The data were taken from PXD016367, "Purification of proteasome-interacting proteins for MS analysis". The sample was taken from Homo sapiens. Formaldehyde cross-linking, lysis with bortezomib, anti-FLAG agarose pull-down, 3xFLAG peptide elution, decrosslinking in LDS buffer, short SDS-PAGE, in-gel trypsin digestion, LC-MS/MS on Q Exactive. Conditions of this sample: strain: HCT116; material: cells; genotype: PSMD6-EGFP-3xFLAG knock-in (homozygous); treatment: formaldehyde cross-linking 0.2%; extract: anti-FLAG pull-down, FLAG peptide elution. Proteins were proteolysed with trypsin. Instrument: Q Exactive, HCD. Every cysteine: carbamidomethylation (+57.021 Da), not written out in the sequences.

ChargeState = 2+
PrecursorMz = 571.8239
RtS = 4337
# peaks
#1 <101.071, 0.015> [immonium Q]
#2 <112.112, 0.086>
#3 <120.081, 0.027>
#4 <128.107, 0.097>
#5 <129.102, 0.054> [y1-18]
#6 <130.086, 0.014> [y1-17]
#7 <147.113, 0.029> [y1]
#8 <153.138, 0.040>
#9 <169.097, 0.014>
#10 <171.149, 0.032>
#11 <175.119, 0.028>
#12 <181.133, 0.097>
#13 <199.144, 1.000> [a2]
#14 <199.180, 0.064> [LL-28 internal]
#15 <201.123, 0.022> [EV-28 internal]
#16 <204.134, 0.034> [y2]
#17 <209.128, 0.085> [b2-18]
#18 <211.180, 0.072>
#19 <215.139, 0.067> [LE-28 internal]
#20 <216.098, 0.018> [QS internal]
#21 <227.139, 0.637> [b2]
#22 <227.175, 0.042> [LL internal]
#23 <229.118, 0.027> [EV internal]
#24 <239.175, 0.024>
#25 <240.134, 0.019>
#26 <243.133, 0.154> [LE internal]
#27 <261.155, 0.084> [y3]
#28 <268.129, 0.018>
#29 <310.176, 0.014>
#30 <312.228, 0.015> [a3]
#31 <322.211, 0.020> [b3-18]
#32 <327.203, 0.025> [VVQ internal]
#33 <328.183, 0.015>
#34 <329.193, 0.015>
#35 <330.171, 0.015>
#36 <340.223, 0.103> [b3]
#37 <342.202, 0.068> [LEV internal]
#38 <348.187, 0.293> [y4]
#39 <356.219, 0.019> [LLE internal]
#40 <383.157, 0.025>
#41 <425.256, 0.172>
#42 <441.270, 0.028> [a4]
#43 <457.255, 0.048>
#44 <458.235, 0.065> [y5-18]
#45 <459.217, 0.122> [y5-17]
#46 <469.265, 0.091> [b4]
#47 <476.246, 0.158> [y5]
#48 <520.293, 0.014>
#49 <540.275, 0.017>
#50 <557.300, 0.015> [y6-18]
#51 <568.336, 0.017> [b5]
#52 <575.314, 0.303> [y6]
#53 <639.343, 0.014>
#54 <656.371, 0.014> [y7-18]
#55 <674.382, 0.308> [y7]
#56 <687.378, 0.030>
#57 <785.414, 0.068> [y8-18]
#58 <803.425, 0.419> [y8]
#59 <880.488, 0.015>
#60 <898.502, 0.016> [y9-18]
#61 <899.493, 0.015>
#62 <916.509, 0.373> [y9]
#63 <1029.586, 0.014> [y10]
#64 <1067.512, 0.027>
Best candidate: (+42.01)-ALLEVVQSGGK, 0.75
Observed mass: 1141.633 Da